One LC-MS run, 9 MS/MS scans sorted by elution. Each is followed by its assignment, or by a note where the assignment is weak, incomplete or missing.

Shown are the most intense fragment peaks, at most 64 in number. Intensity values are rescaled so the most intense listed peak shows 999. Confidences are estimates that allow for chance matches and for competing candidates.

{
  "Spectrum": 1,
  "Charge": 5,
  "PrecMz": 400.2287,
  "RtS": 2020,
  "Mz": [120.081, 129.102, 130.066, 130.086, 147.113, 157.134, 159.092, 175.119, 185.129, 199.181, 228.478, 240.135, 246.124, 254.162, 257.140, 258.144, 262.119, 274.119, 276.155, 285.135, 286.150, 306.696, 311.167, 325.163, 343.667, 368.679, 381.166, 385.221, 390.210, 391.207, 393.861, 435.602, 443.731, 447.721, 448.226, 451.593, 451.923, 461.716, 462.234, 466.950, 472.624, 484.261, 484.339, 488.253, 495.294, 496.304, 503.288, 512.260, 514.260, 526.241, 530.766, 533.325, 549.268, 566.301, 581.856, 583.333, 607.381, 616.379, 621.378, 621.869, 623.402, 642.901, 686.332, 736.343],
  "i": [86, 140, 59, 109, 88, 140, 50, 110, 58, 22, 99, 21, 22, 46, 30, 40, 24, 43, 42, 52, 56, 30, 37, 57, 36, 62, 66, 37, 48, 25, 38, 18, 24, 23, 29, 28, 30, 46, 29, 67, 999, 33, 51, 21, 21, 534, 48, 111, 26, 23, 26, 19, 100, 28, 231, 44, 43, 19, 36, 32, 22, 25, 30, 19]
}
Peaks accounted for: 175.119 y1+ +R, 306.696 y5++, 621.869 y10++, 495.294 y12+++ +IQ, 286.150 b2+ +RE, 385.221 b3+ +V, 514.260 b4+ +E
Likeliest peptide: REVEIQSHLRHPNILR
Estimated confidence: high, 90%

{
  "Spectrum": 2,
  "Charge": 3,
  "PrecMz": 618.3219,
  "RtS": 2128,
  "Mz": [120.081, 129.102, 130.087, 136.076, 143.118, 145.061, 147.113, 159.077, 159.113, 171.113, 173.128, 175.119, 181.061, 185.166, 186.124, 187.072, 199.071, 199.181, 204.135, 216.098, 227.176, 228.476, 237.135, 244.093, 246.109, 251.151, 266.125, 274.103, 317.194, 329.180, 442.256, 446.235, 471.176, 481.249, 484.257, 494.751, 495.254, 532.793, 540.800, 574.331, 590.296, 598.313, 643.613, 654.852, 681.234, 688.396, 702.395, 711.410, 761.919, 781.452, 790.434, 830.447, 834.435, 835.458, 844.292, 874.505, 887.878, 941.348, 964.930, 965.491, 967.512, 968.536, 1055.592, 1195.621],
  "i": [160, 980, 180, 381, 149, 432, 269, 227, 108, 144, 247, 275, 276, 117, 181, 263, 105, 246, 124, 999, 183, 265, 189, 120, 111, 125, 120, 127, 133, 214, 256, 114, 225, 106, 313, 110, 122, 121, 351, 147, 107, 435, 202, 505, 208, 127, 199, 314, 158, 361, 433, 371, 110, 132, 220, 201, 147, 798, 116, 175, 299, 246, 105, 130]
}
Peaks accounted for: 175.119 y1+ +R, 317.194 y3+ +AA, 446.235 y4+ +E, 574.331 y5+ +K, 702.395 y6+ +Q, 830.447 y7+ +Q, 967.512 y8+ +H, 484.257 y8++, 540.800 y9++ +L, 1195.621 y10+ +D, 598.313 y10++, 654.852 y11++ +L, 761.919 y13++ +TL, 790.434 y14++ +G, 145.061 b2+ +SG, 274.103 b3+ +E, 246.109 a3+, 244.093 int(GEG), 329.180 int(KEA)
Likeliest peptide: SGEGTLLDLHQQKEAAR
Estimated confidence: very high, 99%

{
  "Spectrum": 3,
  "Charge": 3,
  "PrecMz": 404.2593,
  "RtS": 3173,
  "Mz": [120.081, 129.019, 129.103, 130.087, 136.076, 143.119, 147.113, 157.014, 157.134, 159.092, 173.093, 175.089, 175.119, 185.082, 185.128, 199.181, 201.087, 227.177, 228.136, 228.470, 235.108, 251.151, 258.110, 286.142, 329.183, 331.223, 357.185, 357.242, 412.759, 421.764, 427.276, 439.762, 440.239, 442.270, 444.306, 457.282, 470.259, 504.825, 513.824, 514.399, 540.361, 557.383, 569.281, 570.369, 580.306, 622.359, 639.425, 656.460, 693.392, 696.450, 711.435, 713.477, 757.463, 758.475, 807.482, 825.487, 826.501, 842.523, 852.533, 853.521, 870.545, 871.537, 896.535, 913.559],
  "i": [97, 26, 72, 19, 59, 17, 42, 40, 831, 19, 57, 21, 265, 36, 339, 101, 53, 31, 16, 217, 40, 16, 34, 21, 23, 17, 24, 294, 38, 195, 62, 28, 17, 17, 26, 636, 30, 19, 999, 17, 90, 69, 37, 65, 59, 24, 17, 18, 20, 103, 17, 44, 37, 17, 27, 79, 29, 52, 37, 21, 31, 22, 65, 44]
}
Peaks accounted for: 175.119 y1+ +R, 331.223 y2+ +R, 444.306 y3+ +L, 557.383 y4+ +I, 656.460 y5+ +V, 713.477 y6+ +G, 357.242 y6++, 842.523 y7+ +E, 421.764 y7++, 913.559 y8+ +A, 457.282 y8++, 513.824 y9++ +L, 570.369 y10++ +L, 185.128 b2+ +AL, 427.276 y3-NH3+, 540.361 y4-NH3+, 639.425 y5-NH3+, 696.450 y6-NH3+, 825.487 y7-NH3+, 412.759 y7-H2O++, 896.535 y8-NH3+, 157.134 a2+, 173.093 int(AE-CO), 199.181 int(LL-CO), 201.087 int(AE), 227.177 int(LL), 258.110 int(AEG), 286.142 int(EGV)
Likeliest peptide: ALLAEGVILRR
Estimated confidence: very high, 99%

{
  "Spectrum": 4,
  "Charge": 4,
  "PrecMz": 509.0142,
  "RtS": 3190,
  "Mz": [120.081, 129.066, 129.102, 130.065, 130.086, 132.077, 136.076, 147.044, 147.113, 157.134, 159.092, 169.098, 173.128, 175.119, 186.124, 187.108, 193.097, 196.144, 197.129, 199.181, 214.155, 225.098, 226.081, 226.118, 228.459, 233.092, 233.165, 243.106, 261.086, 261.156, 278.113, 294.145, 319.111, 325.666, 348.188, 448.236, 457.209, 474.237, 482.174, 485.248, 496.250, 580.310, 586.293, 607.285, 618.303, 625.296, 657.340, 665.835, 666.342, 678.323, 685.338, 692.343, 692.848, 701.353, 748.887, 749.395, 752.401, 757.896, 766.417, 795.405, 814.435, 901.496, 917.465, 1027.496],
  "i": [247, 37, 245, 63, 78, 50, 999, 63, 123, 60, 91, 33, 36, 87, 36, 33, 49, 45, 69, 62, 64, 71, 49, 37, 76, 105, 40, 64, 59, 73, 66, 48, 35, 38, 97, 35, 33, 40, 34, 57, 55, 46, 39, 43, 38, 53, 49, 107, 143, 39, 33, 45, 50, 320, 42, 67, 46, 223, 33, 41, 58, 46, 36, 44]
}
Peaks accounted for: 147.113 y1+ +K, 261.156 y2+ +N, 348.188 y3+ +S, 485.248 y4+ +H, 586.293 y5+ +T, 1027.496 y9+, 665.835 y11++ +FR, 701.353 y12++ +A, 757.896 y13++ +L, 814.435 y14++ +I, 278.113 b2+ +YN, 129.102 y1-H2O+, 130.086 y1-NH3+, 457.209 y8-NH3++, 692.343 y12-H2O++, 692.848 y12-NH3++, 748.887 y13-H2O++, 261.086 b2-NH3+, 225.098 int(HS), 120.081 F immonium, 136.076 Y immonium, 159.092 W immonium, 666.342 y11++ isotope, 749.395 y13-H2O++ isotope
Likeliest peptide: YNQILAFRPTGWTHSNK
Estimated confidence: very high, 99%

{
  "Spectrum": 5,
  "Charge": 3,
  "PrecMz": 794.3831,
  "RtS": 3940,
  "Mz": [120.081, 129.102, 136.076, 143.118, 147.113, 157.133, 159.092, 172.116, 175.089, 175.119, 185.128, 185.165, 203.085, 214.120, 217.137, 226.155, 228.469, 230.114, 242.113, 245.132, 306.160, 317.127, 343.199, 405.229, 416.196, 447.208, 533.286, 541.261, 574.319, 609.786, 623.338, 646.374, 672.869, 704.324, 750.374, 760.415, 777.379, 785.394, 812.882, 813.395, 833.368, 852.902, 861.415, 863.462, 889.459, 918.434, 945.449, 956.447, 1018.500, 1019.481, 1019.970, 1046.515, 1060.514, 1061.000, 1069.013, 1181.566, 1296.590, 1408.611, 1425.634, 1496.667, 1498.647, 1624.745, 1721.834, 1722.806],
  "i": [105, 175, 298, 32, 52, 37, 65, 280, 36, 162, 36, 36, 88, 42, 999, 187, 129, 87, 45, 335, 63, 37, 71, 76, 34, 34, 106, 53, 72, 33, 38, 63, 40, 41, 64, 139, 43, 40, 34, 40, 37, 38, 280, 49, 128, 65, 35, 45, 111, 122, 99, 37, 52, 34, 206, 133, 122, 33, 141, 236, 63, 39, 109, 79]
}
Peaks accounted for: 175.119 y1+ +R, 306.160 y2+ +M, 405.229 y3+ +V, 533.286 y4+ +Q, 646.374 y5+ +L, 760.415 y6+ +N, 889.459 y7+ +E, 1018.500 y8+ +E, 1181.566 y9+ +Y, 1296.590 y10+ +D, 1425.634 y11+ +E, 1496.667 y12+ +A, 812.882 y13++ +K, 1721.834 y14+ +P, 861.415 y14++, 918.434 y15++ +N, 1019.481 y17++ +CV, 1069.013 y18++ +V, 245.132 b2+ +MI, 447.208 b4+ +VC, 1408.611 y11-NH3+, 852.902 y14-NH3++, 217.137 a2+, 175.089 int(VC-CO), 203.085 int(VC), 214.120 int(VN), 226.155 int(PK), 317.127 int(CVN), 416.196 int(VCVN), 541.261 int(PKAED), 704.324 int(PKAEDY), 136.076 Y immonium
Likeliest peptide: MIVCVNPKAEDYEENLQVMR
Estimated confidence: very high, 99%

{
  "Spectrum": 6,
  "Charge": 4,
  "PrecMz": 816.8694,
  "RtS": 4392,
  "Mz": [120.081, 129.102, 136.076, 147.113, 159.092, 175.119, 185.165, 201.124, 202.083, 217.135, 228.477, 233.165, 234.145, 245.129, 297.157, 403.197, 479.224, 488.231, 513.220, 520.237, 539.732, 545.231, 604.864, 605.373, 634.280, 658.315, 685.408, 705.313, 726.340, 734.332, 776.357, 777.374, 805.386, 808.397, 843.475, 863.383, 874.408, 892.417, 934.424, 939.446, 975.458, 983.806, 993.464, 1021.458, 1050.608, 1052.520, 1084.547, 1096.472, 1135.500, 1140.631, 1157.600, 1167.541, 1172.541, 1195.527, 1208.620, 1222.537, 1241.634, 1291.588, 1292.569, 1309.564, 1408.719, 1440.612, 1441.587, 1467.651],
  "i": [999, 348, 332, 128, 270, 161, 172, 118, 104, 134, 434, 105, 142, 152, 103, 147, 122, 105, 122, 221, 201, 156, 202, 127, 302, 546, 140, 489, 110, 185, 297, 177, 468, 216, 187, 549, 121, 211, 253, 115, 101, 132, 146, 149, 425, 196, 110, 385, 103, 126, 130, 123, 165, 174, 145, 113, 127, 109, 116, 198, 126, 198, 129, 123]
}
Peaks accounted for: 147.113 y1+ +K, 234.145 y2+ +S, 520.237 y5+ +GND, 634.280 y6+ +N, 705.313 y7+ +A, 776.357 y8+ +A, 863.383 y9+ +S, 934.424 y10+ +A, 1021.458 y11+ +S, 1135.500 y12+ +N, 1222.537 y13+ +S, 1309.564 y14+ +S, 1440.612 y15+ +M, 545.231 b5+, 658.315 b6+ +L, 805.386 b7+ +F, 403.197 b7++, 892.417 b8+ +S, 993.464 b9+ +T, 1096.472 b10+ +C, 1467.651 b14+, 734.332 b14++, 129.102 y1-H2O+, 874.408 b8-H2O+, 975.458 b9-H2O+, 488.231 b9-H2O++, 539.732 b10-H2O++, 201.124 int(VT), 202.083 int(SN), 217.135 int(PF-CO), 245.129 int(PF), 120.081 F immonium
Likeliest peptide: RGSDELFSTCVTNGPFIMSSNSASAANGNDSK
Estimated confidence: very high, 99%

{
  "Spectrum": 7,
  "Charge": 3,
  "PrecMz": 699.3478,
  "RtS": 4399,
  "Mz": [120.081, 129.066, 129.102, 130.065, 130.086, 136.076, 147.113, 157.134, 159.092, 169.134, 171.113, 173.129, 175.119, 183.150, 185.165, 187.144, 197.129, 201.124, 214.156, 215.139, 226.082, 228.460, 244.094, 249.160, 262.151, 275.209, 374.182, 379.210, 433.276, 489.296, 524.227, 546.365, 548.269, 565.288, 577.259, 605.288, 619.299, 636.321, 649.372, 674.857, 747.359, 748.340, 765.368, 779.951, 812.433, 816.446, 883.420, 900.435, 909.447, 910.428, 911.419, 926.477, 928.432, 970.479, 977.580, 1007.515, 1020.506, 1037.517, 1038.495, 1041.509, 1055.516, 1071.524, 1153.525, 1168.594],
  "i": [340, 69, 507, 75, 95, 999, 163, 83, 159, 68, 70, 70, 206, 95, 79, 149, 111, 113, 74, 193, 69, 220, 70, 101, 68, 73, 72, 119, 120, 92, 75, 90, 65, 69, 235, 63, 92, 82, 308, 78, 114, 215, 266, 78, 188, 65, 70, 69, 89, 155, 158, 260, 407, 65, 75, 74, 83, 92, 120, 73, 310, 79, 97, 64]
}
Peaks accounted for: 147.113 y1+ +K, 275.209 y2+ +K, 433.276 y4+ +GT, 546.365 y5+ +L, 649.372 y6+ +C, 812.433 y7+ +Y, 926.477 y8+ +N, 1055.516 y9+ +E, 1168.594 y10+ +I, 379.210 b3+ +QLH, 565.288 b4+ +W, 636.321 b5+ +A, 765.368 b6+ +E, 928.432 b7+ +Y, 1041.509 b8+ +I, 911.419 b15++, 129.102 y1-H2O+, 130.086 y1-NH3+, 909.447 y8-NH3+, 1037.517 y9-H2O+, 1038.495 y9-NH3+, 548.269 b4-NH3+, 619.299 b5-NH3+, 747.359 b6-H2O+, 748.340 b6-NH3+, 374.182 b6-H2O++, 910.428 b7-H2O+, 1153.525 b9-NH3+, 214.156 a2+, 900.435 a7+, 171.113 int(LG), 226.082 int(EN-H2O), 244.094 int(EN), 524.227 int(HWAE), 136.076 Y immonium, 159.092 W immonium
Likeliest peptide: QLHWAEYIENYCLGTKK
Estimated confidence: very high, 99%

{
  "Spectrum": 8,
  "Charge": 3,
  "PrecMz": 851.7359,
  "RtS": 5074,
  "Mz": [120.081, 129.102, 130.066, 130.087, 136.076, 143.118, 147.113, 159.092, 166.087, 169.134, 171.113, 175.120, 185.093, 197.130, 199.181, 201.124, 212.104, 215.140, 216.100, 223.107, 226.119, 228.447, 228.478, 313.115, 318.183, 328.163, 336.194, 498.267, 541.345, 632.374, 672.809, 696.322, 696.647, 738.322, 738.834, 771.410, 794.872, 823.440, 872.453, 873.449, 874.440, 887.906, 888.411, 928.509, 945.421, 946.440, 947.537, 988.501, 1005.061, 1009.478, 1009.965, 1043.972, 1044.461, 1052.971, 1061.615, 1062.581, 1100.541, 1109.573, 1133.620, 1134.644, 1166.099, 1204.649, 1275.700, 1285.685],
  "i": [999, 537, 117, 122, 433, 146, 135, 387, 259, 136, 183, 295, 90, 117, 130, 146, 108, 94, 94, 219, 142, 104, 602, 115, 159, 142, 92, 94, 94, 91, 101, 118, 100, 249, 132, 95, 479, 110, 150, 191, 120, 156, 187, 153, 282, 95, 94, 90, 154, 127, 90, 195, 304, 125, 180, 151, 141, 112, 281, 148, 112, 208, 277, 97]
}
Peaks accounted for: 166.087 y1+ +F, 223.107 y2+ +G, 336.194 y3+ +L, 672.809 b11++, 738.322 b12++ +M, 794.872 b13++ +L, 887.906 b14++ +W, 945.421 b15++ +D, 1052.971 b17++ +QS, 318.183 y3-H2O+, 185.093 b3-NH3++, 1043.972 b17-H2O++, 1044.461 b17-NH3++, 120.081 F immonium, 159.092 W immonium, 888.411 b14++ isotope
Likeliest peptide: KEQGQERTEEEMLWDQSILGF
Estimated confidence: high, 90%

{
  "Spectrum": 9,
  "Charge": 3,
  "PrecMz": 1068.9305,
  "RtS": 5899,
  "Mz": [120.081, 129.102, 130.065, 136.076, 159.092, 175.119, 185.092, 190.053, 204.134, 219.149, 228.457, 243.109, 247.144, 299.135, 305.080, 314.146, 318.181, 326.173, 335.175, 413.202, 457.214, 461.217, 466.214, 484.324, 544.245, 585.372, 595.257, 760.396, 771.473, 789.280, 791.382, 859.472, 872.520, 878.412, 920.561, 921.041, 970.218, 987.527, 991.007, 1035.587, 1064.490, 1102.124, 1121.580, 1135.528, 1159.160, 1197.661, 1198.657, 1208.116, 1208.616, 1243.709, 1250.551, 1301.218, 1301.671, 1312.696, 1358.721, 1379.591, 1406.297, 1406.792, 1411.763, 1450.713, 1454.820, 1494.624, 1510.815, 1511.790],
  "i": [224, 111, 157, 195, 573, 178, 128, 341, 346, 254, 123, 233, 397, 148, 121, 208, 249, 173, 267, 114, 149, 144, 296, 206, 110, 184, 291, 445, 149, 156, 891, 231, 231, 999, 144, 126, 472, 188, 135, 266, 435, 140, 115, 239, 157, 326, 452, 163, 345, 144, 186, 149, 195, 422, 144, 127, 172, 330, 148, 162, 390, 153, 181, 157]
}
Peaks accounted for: 175.119 y1+ +R, 920.561 y18++, 1102.124 y21++ +AYE, 1243.709 y24++ +GLL, 1406.297 y27++ +PDL, 1454.820 y28++ +P, 970.218 y28+++, 136.076 Y immonium, 1406.792 y27++ isotope
Likeliest peptide: APQPPDLGLLAYEPLGPALLLAPAPTPAERR
Estimated confidence: low, 60%
Likely also present: VFAWGMGTNYQLGTGQDEDAWSPVEMMGK, 3+, precursor 1069.14. Ions: 204.134 y2+, 247.144 b2+, 318.181 b3+, 335.175 y3+, 466.214 y4+, 595.257 y5+, 791.382 y7+, 878.412 y8+, 1064.490 y9+, 1135.528 y10+, 1250.551 y11+, 1379.591 y12+, 1494.624 y13+

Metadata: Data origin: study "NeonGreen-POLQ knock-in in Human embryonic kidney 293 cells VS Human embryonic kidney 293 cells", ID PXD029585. The biological source of the sample is Homo sapiens. Pull-down of endogenously NeonGreen-tagged DNA polymerase theta (Polθ) from nuclear extracts of HEK-293T knock-in cells to identify its binding partners, compared with the same beads incubated in extracts of untagged parental HEK cells. The study addresses how Polθ repairs DNA double-strand breaks in mitosis and interacts with homologous recombination proteins; three independent experiments were analysed. Conditions of this sample: strain: HEK-293T; material: nuclear extract; extract: mNeonGreen-Trap immunoprecipitation. Digested with trypsin. Mass spectrometer: Orbitrap Exploris 480. Fragmentation method: HCD.